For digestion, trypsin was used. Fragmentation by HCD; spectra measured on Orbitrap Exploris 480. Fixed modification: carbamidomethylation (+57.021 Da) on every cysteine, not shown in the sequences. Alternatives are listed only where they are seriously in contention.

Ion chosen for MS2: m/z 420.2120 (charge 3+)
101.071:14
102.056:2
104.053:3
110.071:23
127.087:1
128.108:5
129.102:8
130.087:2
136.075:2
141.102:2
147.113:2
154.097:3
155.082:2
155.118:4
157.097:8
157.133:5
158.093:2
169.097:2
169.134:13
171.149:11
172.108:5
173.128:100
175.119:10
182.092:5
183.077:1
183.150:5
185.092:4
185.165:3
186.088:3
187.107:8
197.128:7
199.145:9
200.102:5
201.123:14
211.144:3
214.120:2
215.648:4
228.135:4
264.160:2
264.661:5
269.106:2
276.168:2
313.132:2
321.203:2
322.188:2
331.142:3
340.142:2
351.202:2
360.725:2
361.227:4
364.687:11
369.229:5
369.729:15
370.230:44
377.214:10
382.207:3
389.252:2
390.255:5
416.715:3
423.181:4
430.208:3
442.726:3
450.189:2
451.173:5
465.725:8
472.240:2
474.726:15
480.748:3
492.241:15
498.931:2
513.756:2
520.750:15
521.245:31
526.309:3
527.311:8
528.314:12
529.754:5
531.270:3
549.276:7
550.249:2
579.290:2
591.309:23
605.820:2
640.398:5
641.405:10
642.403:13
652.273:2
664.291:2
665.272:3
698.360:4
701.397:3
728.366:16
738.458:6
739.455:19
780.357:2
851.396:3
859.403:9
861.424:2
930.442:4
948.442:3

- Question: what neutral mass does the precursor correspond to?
  The neutral mass is 1257.614 Da, from (m/z − 1.00728) × 3.

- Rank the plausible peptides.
  - TVQAMHVDTTR, probability 0.99

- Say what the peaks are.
  101.071 (Q immonium), 104.053 (M immonium), 110.071 (H immonium), 158.093 (y1-NH3+), 172.108 (internal QA-CO), 173.128 (a2+), 175.119 (y1+), 200.102 (internal QA), 201.123 (b2+), 228.135 (internal VQ), 269.106 (internal MH), 276.168 (y2+), 331.142 (internal QAM), 340.142 (internal AMH), 364.687 (y6++), 377.214 (y3+), 382.207 (b4-H2O+), 430.208 (y7++), 465.725 (y8++), 492.241 (y4+), 520.750 (y9-H2O++), 521.245 (y9-NH3++), 529.754 (y9++), 579.290 (y10++), 591.309 (y5+), 728.366 (y6+), 859.403 (y7+), 930.442 (y8+)

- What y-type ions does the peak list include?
  y1, y2, y3, y4, y5, y6, y7, y8, y9 and y10.

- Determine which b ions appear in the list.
  b2.

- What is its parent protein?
  Capsule polysaccharide export protein (pssN, Q1MD26, Rhizobium johnstonii), residues 335 to 345; number of other genes with the same peptide: 8.

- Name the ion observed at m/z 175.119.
  It is y1+ at m/z 175.119: the last residue (R), charge 1+.